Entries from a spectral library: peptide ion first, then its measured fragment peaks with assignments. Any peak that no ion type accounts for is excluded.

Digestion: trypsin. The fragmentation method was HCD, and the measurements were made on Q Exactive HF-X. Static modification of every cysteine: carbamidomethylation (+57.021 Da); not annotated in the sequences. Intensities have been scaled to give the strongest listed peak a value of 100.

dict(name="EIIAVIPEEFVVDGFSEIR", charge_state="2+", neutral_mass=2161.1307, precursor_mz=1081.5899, peaks={
    171.115: (4.3, "AV internal"),
    175.122: (4.3, "y1"),
    185.130: (6.6, "IA internal"),
    215.142: (10.4, "a2"),
    243.137: (20.8, "b2"),
    284.201: (12.9, "IAV internal"),
    288.206: (6.4, "y2"),
    314.174: (4.2, "VVD internal"),
    338.213: (13.8, "b3-H2O"),
    356.223: (22.5, "b3"),
    397.284: (5.4, "IIAV internal"),
    409.249: (16.4, "b4-H2O"),
    427.261: (62.7, "b4"),
    498.334: (18.1, "a5"),
    508.318: (5.5, "b5-H2O"),
    526.331: (71.0, "b5"),
    639.415: (6.7, "b6"),
    708.375: (30.3, "y6"),
    762.381: (10.3, "y13²⁺"),
    823.408: (9.5, "y7"),
    922.466: (7.9, "y8"),
    1004.524: (3.9, "y9-NH3"),
    1168.608: (6.0, "y10"),
    1297.646: (5.1, "y11"),
    1523.759: (100.0, "y13"),
    1636.834: (21.4, "y14")
})
Match confidence: almost certain

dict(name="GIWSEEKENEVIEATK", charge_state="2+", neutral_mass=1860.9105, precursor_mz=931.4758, peaks={
    129.104: (35.9, "y1-H2O"),
    130.088: (14.8, "y1-NH3"),
    143.120: (23.9, "a2"),
    147.115: (38.5, "y1"),
    159.094: (100.0, "immonium W"),
    171.115: (16.1, "b2"),
    230.153: (14.0, "y2-H2O"),
    248.164: (81.5, "y2"),
    319.202: (57.4, "y3"),
    357.197: (21.3, "b3"),
    448.246: (55.0, "y4"),
    561.333: (32.7, "y5"),
    702.319: (16.8, "b6"),
    753.381: (25.7, "y13²⁺"),
    846.421: (53.2, "y14²⁺"),
    903.490: (20.6, "y8"),
    922.471: (23.3, "prec-H2O²⁺"),
    922.968: (42.3, "prec-NH3²⁺"),
    1032.536: (31.1, "y9"),
    1160.633: (22.1, "y10"),
    1289.675: (19.7, "y11"),
    1301.621: (14.8, "b11"),
    1505.755: (15.0, "y13")
})
Match confidence: almost certain

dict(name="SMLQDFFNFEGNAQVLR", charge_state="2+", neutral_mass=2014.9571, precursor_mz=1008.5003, peaks={
    101.073: (12.1, "immonium Q"),
    120.083: (25.4, "immonium F"),
    175.121: (40.4, "y1"),
    191.087: (36.4, "a2"),
    219.083: (88.8, "b2"),
    242.153: (42.0, "LQ internal"),
    244.096: (30.9, "QD internal"),
    288.206: (39.2, "y2"),
    332.168: (34.6, "b3"),
    357.181: (45.0, "LQD internal"),
    387.276: (26.7, "y3"),
    391.166: (16.6, "QDF internal"),
    515.336: (25.4, "y4"),
    557.244: (16.5, "b5-H2O"),
    575.259: (17.9, "b5"),
    586.377: (19.9, "y5"),
    700.425: (14.5, "y6"),
    722.327: (12.3, "b6"),
    757.442: (82.7, "y7"),
    886.486: (72.5, "y8"),
    1033.555: (68.1, "y9"),
    1147.599: (100.0, "y10"),
    1294.671: (87.7, "y11"),
    1441.742: (34.0, "y12"),
    1556.769: (39.5, "y13")
})
Match confidence: almost certain

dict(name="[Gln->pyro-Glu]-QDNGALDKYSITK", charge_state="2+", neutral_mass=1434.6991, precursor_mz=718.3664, peaks={
    129.104: (43.6, "y1-H2O"),
    130.088: (22.4, "y1-NH3"),
    136.078: (12.7, "immonium Y"),
    147.115: (49.1, "y1"),
    230.153: (13.7, "y2-H2O"),
    248.164: (75.1, "y2"),
    341.113: (15.6, "b3"),
    361.249: (10.3, "y3"),
    370.140: (6.7, "a4"),
    398.136: (100.0, "b4"),
    441.178: (14.7, "a5"),
    448.283: (22.0, "y4"),
    452.146: (7.1, "b5-NH3"),
    469.174: (57.9, "b5"),
    519.804: (8.0, "y9²⁺"),
    548.313: (14.6, "y10²⁺"),
    582.258: (11.8, "b6"),
    605.336: (24.3, "y11²⁺"),
    611.349: (21.9, "y5"),
    709.360: (31.2, "prec-H2O²⁺"),
    739.451: (16.9, "y6"),
    854.474: (39.9, "y7"),
    967.557: (39.0, "y8"),
    988.443: (8.4, "b9"),
    1038.599: (6.5, "y9"),
    1057.477: (9.8, "b10-H2O"),
    1075.484: (11.8, "b10"),
    1170.558: (8.3, "b11-H2O"),
    1188.563: (7.4, "b11")
})
Match confidence: almost certain

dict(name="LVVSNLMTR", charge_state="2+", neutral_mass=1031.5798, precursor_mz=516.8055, peaks={
    175.121: (16.4, "y1"),
    185.167: (83.9, "a2"),
    213.163: (44.8, "b2"),
    407.212: (8.1, "y3"),
    496.284: (7.8, "b5-NH3"),
    520.298: (5.2, "y4"),
    634.343: (12.5, "y5"),
    721.375: (52.2, "y6"),
    820.445: (100.0, "y7"),
    919.514: (7.8, "y8")
})
Match confidence: almost certain